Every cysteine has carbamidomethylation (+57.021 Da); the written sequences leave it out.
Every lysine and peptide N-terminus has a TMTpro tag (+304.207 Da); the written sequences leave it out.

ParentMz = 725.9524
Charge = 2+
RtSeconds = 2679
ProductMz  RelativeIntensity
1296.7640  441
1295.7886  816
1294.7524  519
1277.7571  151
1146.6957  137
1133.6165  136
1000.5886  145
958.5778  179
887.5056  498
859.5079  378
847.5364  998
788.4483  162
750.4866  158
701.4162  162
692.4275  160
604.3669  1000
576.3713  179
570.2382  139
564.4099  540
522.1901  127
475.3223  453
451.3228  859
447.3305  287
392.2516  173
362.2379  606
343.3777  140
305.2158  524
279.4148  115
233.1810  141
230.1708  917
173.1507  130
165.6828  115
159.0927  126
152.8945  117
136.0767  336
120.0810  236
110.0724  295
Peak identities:
imm(W) 159.0927
cleaved tag 305.2158
b1 362.2379
a2 447.3305
y1 451.3228
b2 475.3223
y2 564.4099
a3 576.3713
b3 604.3669
b4 701.4162
y3 750.4866
y4 847.5364
a5 859.5079
b5 887.5056
y5-H2O 958.5778
b6 1000.5886
Match: GIEPWLK
ID confidence: 99%
Alternatives: nothing close
Formula: C57[13C]14H113N11[15N]4O16
Precursor mass error: +4.2 ppm
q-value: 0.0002
Order not fixed by the main ion series: none

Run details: Sample: Mus musculus. Conditions of this sample: material: medial prefrontal cortex. Cleaved with trypsin. Acquisition was done on Orbitrap Fusion Lumos.